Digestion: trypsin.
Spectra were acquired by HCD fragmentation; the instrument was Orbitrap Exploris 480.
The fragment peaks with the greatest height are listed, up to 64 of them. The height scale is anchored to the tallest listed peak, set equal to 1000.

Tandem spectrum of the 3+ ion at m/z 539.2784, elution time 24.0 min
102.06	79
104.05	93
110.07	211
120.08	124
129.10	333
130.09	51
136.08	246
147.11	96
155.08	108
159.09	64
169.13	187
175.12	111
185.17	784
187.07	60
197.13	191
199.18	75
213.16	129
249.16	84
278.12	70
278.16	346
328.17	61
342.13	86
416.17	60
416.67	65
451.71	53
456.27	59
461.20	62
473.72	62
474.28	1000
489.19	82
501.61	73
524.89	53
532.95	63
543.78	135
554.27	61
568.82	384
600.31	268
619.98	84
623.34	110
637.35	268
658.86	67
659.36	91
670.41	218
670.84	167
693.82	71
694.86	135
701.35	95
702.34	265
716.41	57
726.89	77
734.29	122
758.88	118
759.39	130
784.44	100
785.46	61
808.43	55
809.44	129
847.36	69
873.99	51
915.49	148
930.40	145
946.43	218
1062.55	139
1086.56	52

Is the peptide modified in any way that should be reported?
Yes, this peptide has oxidation on M4.

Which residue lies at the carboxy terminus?
K = lysine.

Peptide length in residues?
14 residues in total.

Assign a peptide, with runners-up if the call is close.
VIGM[Oxidation]HFMNPVPVMK
How sure: 0.99

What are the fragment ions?
y_4 (474.28); a_2 (185.17); y_2 (278.16); y_1-H2O (129.10); y_10 2+ (600.31); b_6-CH4SO (637.35); y_12 2+ (702.34); y_6 (670.41); b_8 (946.43); H immonium (110.07); internal PV (197.13); internal PV-CO (169.13); y_8 (915.49); y_9 (1062.55); y_13 2+ 13C (759.39); b_2 (213.16); F immonium (120.08); y_13 2+ (758.88); y_7 (784.44); y_1 (147.11); b_6 (701.35); M immonium (104.05); internal GM[Oxidation]H (342.13); internal GM[Oxidation]HF (489.19); y_12-NH3 2+ (693.82); b_8 2+ (473.72); internal PVM (328.17); b_5 (554.27); y_4-H2O (456.27); y_1-NH3 (130.09)

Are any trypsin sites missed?
It has none.